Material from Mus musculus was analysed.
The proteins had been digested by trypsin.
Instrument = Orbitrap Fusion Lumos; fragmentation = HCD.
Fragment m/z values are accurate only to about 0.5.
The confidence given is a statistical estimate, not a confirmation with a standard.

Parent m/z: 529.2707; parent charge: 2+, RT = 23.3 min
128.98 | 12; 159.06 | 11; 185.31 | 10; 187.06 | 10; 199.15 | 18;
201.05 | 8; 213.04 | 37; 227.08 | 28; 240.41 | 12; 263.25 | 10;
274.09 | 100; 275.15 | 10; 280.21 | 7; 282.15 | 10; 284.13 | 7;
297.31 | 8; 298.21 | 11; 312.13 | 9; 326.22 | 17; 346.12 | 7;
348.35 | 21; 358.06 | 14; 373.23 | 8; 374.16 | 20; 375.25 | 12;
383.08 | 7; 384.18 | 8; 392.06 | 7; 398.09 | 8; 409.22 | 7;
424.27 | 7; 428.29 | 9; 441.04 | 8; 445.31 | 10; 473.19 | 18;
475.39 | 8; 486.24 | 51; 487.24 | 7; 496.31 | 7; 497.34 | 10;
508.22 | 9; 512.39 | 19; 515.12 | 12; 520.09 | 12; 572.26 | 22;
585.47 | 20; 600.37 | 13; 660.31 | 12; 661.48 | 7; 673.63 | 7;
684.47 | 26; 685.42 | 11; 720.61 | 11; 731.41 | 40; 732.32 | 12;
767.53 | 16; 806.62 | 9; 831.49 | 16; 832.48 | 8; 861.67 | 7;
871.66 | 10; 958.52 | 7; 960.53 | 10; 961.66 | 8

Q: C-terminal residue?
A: That is arginine (R).

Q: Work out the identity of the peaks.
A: y2 (274.09) | y4 (486.24) | y5 (585.47) | y6 (684.47) | y7 (831.49) | y8 (960.53) | b2 (227.08) | b3 (374.16) | b4 (473.19) | b5 (572.26) | y5-H2O^2 (284.13) | a2 (199.15) | a3 (346.12) | y4+i (487.24) | y6+i (685.42) | y7+i (832.48)

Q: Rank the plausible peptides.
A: PEM[Oxidation]VVPDVR
Match probability: 0.99

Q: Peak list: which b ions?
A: b2, b3, b4 and b5.

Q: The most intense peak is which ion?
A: Peak at m/z 274.09, assigned y2: the last 2 residues (VR), charge 1+.

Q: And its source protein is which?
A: Periaxin (Prx, O55103), residues 483 to 491.

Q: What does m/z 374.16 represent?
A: Ion: b3. m/z: 374.16. Corresponds to the first 3 residues (PEM), charge 1+.